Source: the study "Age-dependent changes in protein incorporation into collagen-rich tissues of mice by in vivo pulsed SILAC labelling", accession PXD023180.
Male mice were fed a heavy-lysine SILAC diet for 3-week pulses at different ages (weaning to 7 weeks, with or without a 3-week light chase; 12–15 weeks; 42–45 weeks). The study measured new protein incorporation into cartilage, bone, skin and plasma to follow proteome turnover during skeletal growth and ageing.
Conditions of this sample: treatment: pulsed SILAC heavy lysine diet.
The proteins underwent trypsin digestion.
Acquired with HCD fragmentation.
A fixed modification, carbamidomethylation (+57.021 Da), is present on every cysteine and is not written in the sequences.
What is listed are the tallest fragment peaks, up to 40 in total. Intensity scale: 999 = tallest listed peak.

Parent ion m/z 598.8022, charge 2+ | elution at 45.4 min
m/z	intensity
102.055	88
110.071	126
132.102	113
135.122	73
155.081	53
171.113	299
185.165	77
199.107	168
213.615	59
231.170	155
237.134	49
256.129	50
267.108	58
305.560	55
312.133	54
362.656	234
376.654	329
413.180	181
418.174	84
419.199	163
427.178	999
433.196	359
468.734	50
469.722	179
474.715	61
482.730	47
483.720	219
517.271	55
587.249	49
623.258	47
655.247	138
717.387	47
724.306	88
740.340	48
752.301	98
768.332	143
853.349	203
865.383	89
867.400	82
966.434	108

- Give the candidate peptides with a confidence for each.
    TPGAMEHELVL (0.99)

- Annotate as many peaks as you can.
  102.055  imm E
110.071  imm H
132.102  y1
155.081  int. PG
171.113  a2
199.107  b2
231.170  y2
256.129  b3
267.108  int. EH
362.656  b7 2+
418.174  b8-H2O 2+
427.178  b8 2+
474.715  b9-H2O 2+
483.720  b9 2+
587.249  b6
623.258  int. PGAMEH
724.306  b7
853.349  b8
966.434  b9

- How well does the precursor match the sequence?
  Expected m/z 598.8026; deviation -0.7 ppm.

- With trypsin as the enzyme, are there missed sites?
  Zero missed sites.